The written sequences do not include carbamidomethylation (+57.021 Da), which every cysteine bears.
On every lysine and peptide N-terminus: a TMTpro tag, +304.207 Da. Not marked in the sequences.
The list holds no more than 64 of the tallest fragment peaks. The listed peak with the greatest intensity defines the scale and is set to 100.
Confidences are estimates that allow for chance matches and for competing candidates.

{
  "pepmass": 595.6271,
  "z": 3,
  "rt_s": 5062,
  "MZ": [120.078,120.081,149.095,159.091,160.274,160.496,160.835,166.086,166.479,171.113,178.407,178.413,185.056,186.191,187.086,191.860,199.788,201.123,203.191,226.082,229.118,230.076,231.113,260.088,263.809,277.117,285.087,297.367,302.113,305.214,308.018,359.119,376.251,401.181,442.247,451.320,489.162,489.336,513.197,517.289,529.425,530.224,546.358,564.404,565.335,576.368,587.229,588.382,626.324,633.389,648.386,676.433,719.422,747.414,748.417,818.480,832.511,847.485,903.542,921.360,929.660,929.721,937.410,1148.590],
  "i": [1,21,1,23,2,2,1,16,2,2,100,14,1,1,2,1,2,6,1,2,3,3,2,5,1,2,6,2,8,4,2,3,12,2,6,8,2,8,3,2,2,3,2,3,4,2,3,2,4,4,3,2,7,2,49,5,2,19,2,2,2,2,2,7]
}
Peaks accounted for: 166.086: y1 | 376.251: b1 | 489.336: b2 | 576.368: b3 | 633.389: b4 | 748.417: b5 | 847.485: b6 | 1148.590: b8 | 277.117: y2-H2O | 921.360: y7-NH3 | 260.088: int(SGD) | 359.119: int(DNE) | 401.181: int(DVW) | 530.224: int(WDID) | 120.081: immonium F | 159.091: immonium W | 305.214: tag ion
Call: ALSGDVWDIDNEF
How sure: firm, 99%
Modified residues: only the fixed ones
Calculated mass: 1783.8589 Da
Share of listed intensity explained: 44%
Bond coverage: 8 of 12
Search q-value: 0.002
Protein's organism: Homo sapiens
Termini: one end was not made by the enzyme

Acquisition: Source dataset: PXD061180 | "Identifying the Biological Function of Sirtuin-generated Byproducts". Species of origin: Homo sapiens. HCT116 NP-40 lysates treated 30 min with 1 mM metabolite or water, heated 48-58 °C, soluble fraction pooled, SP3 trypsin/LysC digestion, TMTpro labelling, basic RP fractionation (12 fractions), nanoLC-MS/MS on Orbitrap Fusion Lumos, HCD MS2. Recorded for this sample: strain: HCT116; material: cell lysate; extract: soluble fraction after 48-58 °C heat gradient; multiplexed treatments: water control, O-acetyl-ADP-ribose, ADP-ribose, nicotinamide, NAD, AMP (1 mM each). Protease for the digest: trypsin. Fragment spectra were generated by HCD and measured on Orbitrap Fusion Lumos.